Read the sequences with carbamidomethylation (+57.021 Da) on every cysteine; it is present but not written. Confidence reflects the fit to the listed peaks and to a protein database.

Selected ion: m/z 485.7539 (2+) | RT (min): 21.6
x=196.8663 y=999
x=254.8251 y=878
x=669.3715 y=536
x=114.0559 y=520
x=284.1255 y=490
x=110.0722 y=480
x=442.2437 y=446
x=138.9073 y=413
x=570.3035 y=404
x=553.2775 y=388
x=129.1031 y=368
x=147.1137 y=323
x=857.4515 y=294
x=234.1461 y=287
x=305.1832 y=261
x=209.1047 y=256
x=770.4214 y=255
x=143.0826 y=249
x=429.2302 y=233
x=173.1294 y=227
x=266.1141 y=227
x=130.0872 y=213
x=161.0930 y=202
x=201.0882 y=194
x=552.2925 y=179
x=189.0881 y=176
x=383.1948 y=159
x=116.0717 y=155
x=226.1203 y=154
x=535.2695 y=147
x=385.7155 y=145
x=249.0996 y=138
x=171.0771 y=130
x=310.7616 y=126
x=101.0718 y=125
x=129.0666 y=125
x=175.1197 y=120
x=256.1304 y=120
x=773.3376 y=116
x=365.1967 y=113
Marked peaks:
* 669.3715 = y6
* 114.0559 = b1
* 284.1255 = b3-18
* 110.0722 = immonium H
* 442.2437 = y4
* 570.3035 = y5
* 553.2775 = y5-17
* 129.1031 = y1-18
* 147.1137 = y1
* 857.4515 = y8
* 234.1461 = y2
* 305.1832 = y3
* 209.1047 = int(HA)
* 770.4214 = y7
* 429.2302 = y8^2
* 130.0872 = y1-17
* 161.0930 = int(ST-28)
* 201.0882 = b2
* 552.2925 = y5-18
* 189.0881 = int(ST)
* 383.1948 = b4-18
* 385.7155 = y7^2
* 171.0771 = int(ST-18)
* 101.0718 = immonium Q
* 365.1967 = int(VQH)
Suggested sequence: [Acetyl]-ASTVQHASK, 99%
Intensity explained: 63%; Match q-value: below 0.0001; Protein match: Mitochondrial pyruvate carrier (CAALFM_CR08610WA, Q5A328); Precursor neutral mass: 969.493 Da; Order not shown by the fragments: none

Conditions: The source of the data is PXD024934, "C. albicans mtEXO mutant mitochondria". Species sampled: Candida albicans. Conditions of this sample: material: isolated mitochondria; extract: FASP trypsin digest. Digestion protease: trypsin. Peptides were fragmented with HCD and the spectra were recorded on LTQ Orbitrap Elite.